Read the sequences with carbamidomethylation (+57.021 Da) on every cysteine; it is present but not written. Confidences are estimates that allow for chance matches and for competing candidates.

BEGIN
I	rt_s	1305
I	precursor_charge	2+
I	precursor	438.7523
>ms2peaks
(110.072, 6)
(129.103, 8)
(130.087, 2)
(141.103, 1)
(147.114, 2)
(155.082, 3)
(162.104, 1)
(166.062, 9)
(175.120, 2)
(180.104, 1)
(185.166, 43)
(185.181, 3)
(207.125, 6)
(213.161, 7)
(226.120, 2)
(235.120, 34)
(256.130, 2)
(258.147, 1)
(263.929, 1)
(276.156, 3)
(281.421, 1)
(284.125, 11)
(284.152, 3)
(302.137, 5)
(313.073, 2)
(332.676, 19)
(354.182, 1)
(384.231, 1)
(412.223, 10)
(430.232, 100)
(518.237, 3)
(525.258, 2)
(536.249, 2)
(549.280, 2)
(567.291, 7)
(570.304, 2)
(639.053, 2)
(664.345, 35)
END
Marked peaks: 147.114: y1 | 276.156: y2 | 430.232: y4 | 567.291: y5 | 284.152: y5^2 | 664.345: y6 | 332.676: y6^2 | 213.161: b2 | 129.103: y1-H2O | 130.087: y1-NH3 | 258.147: y2-H2O | 412.223: y4-H2O | 549.280: y5-H2O | 185.166: a2 | 155.082: int. PG | 207.125: int. PH-CO | 235.120: int. PH | 284.125: int. PGE | 518.237: int. PHPGE | 110.072: H immonium
First choice: VLPHPGEK - very strong
Modifications: none
Monoisotopic mass: 875.4865 Da
Precursor mass error: +4.0 ppm
Backbone bonds with an ion: 5 of 7
Protein match: Zinc finger protein 843 (ZNF843, Q8N446)
Location: 164-171
Species: Homo sapiens

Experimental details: The sample was taken from Homo sapiens. Enzyme: trypsin. Method used for fragmentation: HCD.